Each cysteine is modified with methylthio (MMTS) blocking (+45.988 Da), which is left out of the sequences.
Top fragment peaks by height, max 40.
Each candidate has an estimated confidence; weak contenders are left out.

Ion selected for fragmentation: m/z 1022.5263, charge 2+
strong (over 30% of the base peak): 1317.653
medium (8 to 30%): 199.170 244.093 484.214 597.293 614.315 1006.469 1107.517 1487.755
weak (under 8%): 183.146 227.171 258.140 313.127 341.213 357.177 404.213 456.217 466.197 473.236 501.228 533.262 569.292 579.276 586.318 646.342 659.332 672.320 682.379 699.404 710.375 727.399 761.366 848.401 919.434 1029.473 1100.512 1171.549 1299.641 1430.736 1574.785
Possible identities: {"ILNESGLPITSASDLEDAAK": "secure, 99%"}
Calculated monoisotopic mass: 2043.0372 Da; Bond coverage: 12 of 19; From protein: Succinate--CoA ligase [GDP-forming] subunit beta, mitochondrial (SUCLG2, Q5ZL37); Residues: 404-423; Organism: Gallus gallus
Assigned peaks:
- y13, 1317.653
- y11, 1107.517
- b6-NH3, 597.293
- b6, 614.315
- internal NE, 244.093
- y10, 1006.469
- y15, 1487.755
- y6, 646.342
- y16, 1574.785
- b7-NH3, 710.375
- b7, 727.399
- y8, 848.401
- y13-H2O, 1299.641
- y9, 919.434
- a7, 699.404
- a6, 586.318
- y5, 533.262
- y14, 1430.736
- internal LNE, 357.177
- y4, 404.213
- y7, 761.366
- y13^2, 659.332

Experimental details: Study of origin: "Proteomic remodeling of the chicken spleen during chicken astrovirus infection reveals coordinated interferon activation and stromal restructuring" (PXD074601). Sample: Gallus gallus. The study asks how chicken astrovirus infection, linked to white chick syndrome, changes the spleen proteome. Twenty-one-day-old specific-pathogen-free White Leghorn chickens were orally infected with the virus or given PBS, and spleens taken 4 days later were compared by label-free quantitative proteomics and integrated with earlier RNA-seq data. Experimental condition: strain: specific-pathogen-free White Leghorn; material: spleen; time: 4 days post-infection. The protein sample was treated with trypsin for digestion. The instrument in this experiment was Q Exactive.